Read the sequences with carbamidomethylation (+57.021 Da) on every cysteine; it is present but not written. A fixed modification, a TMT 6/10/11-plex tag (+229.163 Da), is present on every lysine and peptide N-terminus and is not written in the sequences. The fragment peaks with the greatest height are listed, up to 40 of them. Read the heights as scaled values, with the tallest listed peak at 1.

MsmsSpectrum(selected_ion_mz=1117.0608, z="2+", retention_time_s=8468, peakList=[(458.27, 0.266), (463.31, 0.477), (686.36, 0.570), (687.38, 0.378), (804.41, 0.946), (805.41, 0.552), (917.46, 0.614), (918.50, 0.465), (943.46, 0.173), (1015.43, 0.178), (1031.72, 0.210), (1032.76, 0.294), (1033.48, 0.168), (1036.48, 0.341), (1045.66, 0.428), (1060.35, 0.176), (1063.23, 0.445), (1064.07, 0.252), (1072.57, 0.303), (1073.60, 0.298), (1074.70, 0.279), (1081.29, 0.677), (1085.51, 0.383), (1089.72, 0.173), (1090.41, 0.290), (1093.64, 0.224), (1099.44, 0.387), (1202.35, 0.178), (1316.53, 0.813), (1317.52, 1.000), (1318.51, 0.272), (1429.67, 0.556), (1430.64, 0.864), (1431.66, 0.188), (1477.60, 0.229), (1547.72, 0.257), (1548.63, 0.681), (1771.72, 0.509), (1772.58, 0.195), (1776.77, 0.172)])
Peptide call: IDLDAGEEEDIPEDSK
Posterior probability: 0.99
Alternative assignments: n/a
PTMs: only the fixed ones | Elemental formula: C89[13C]8H155N19[15N]2O38 | Error: +0.9 ppm | Intensity explained: 36% | Bonds covered: 7 of 15 | Organism: Mus musculus | Precursor neutral mass: 2232.107 Da
Peaks accounted for:
458.27 b(2)
463.31 y(2)
686.36 b(4)
804.41 y(5)
805.41 y(5) 13C
917.46 y(6)
943.46 b(7)
1015.43 y(7)-NH3
1072.57 b(8)
1316.53 b(10)
1429.67 b(11)
1547.72 y(12)

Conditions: Organism of origin: Mus musculus. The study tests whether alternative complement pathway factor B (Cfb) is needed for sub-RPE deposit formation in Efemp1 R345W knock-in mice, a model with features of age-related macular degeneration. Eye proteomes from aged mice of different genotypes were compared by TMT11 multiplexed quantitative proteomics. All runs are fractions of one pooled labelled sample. Proteolysis: trypsin. Peptides were fragmented with CID and the spectra were recorded on Orbitrap Fusion Lumos. Low-resolution MS/MS; allow 0.5 m/z on fragment masses.